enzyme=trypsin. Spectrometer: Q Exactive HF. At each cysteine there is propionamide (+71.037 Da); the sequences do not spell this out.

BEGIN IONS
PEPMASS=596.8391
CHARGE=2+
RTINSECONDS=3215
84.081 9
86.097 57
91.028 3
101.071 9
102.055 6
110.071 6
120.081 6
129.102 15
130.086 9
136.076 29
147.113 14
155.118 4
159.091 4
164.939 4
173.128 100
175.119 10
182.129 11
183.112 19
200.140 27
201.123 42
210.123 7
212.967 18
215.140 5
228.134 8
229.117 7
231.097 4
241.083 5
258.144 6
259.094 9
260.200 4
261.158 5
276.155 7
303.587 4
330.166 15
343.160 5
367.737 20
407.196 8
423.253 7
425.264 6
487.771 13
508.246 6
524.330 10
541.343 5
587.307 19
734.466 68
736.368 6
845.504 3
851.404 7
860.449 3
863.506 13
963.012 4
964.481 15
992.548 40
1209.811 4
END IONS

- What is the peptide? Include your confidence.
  {"TVEEPLVHLR": "very high"}

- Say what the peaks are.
  175.119 y1 | 425.264 y3 | 524.330 y4 | 734.466 y6 | 367.737 y6(2+) | 863.506 y7 | 992.548 y8 | 201.123 b2 | 330.166 b3 | 845.504 y7-18 | 423.253 y7-18(2+) | 487.771 y8-18(2+) | 183.112 b2-18 | 173.128 a2 | 229.117 int(VE) | 231.097 int(EE-28) | 241.083 int(EE-18) | 259.094 int(EE) | 86.097 imm. L/I | 102.055 imm. E | 110.071 imm. H

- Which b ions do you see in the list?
  b2 and b3.

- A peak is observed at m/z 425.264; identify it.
  Identity of m/z 425.264: y3 - the last 3 residues (HLR), charge 1+.

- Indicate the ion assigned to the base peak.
  m/z 173.128 corresponds to a2, i.e. the first 2 residues (TV), charge 1+, minus CO.